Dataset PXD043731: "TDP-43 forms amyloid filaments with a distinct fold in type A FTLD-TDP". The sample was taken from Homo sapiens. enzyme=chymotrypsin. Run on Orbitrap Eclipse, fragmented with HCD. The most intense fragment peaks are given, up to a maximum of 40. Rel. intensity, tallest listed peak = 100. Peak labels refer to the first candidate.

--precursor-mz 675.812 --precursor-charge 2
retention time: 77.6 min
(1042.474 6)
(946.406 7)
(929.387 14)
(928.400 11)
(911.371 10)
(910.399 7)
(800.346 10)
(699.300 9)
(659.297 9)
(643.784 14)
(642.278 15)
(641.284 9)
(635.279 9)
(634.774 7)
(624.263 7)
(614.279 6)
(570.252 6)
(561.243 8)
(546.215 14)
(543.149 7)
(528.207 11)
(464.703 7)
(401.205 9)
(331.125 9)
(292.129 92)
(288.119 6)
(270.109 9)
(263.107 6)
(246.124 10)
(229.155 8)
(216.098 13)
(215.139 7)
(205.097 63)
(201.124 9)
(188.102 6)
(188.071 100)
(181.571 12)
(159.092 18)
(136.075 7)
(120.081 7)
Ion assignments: 205.097 = y_1 +W | 292.129 = y_2 +S | 216.098 = b_2 +NT | 331.125 = b_3 +D | 546.215 = b_5 +NT | 659.297 = b_6 +L | 946.406 = b_9 +GTE | 528.207 = b_5-H2O | 641.284 = b_6-H2O | 642.278 = b_6-NH3 | 699.300 = b_7-NH3 | 800.346 = b_8-NH3 | 928.400 = b_9-H2O | 929.387 = b_9-NH3 | 1042.474 = b_10-NH3 | 188.102 = a_2 | 201.124 = int(IS) | 215.139 = int(TL) | 270.109 = int(GTE-H2O) | 288.119 = int(GTE) | 401.205 = int(LGTE) | 159.092 = imm. W
Matches:
- NTDNTLGTEISW | 0.99
Mods: none
Formula: C57H87N15O23
Calculated mass: 1349.6099 Da
Cleavages seen: 7 of 11
Species: Homo sapiens